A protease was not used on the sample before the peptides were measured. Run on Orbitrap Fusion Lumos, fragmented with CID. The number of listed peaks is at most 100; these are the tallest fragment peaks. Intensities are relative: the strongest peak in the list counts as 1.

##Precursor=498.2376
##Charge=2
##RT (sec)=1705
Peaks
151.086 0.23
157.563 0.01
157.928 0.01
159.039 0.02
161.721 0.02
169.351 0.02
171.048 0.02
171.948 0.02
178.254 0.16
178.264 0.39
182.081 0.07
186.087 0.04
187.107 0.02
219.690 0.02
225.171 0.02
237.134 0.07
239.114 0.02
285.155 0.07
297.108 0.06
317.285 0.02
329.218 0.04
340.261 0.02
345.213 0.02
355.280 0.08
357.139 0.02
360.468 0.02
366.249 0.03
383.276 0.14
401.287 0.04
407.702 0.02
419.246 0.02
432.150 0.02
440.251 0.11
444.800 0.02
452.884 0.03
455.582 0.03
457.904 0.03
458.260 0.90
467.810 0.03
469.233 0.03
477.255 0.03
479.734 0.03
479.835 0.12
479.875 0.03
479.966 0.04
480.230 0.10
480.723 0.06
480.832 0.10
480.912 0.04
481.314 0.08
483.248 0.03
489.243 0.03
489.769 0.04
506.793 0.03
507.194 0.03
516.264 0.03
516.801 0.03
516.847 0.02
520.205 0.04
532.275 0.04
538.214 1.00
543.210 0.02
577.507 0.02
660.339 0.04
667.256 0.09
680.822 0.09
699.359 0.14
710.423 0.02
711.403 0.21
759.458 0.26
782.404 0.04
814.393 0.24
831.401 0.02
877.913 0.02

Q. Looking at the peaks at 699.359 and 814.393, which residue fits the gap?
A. Difference 115.034, in line with aspartate (D) (residue mass 115.027).

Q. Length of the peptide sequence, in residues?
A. Residue count: 9.

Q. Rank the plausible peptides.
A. KSIEPGSDY
Conf.: almost certain

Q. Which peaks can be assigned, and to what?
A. y1 = 182.081 | y2 = 297.108 | b3 = 329.218 | internal PGSD = 357.139 | b8²⁺ = 407.702 | b4-H2O = 440.251 | b4 = 458.260 | y5-H2O = 520.205 | y5 = 538.214 | y6 = 667.256 | b7 = 699.359 | b8 = 814.393

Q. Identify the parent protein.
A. Microtubule-associated protein 2 (MAP2, P11137), residues 584 to 592.

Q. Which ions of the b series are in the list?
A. b3, b4, b7 and b8.

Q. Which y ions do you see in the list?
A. y1, y2, y5 and y6.

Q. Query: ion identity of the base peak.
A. The ion y5 accounts for m/z 538.214: the last 5 residues (PGSDY), charge 1+.